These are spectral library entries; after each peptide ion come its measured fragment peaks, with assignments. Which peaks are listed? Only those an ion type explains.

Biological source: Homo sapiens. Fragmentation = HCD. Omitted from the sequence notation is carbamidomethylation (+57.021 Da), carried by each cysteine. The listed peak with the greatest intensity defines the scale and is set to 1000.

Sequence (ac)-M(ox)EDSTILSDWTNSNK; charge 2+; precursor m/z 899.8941
129.1029 : 81 = y1-18
130.0867 : 19 = y1-17
147.1131 : 38 = y1
162.0587 : 27 = a1
190.0535 : 1000 = b1
245.0764 : 32 = internal ED
255.0972 : 37 = b2-64
261.1570 : 50 = y2
314.0988 : 92 = internal EDS-18
319.0973 : 41 = b2
332.1088 : 48 = internal EDS
348.1876 : 139 = y3
370.1269 : 49 = b3-64
434.1227 : 722 = b3
462.2298 : 249 = y4
503.1448 : 49 = b4-18
521.1553 : 117 = b4
563.2775 : 259 = y5
604.1910 : 466 = b5-18
717.2747 : 476 = b6-18
735.2832 : 47 = b6
749.3560 : 284 = y6
848.3589 : 30 = b7
864.3928 : 204 = y7
933.4113 : 29 = y8-18
934.4026 : 92 = y8-17
935.3922 : 27 = b8
951.4177 : 792 = y8
1046.4994 : 38 = y9-18
1047.4849 : 38 = y9-17
1064.5020 : 855 = y9
1177.5975 : 216 = y10
1278.6375 : 120 = y11
1365.6625 : 85 = y12
Est. probability: 0.99

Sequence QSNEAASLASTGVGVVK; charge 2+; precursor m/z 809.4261
147.1134 : 65 = y1
198.0883 : 84 = b2-18
216.0980 : 252 = b2
244.0920 : 108 = internal NE
246.1812 : 114 = y2
312.1305 : 90 = b3-18
313.1149 : 125 = b3-17
315.1292 : 119 = internal NEA
402.2712 : 281 = y4
441.1705 : 195 = b4-18
442.1563 : 450 = b4-17
459.1817 : 192 = b4
512.2133 : 71 = b5-18
513.1956 : 362 = b5-17
558.3626 : 130 = y6
583.2463 : 107 = b6-18
584.2312 : 274 = b6-17
659.4068 : 124 = y7
746.4405 : 491 = y8
800.4236 : 811 = p-18^2
817.4788 : 802 = y9
930.5684 : 378 = y10
1017.5936 : 1000 = y11
1088.6333 : 911 = y12
1159.6708 : 498 = y13
1402.7565 : 193 = y15
Est. probability: 0.99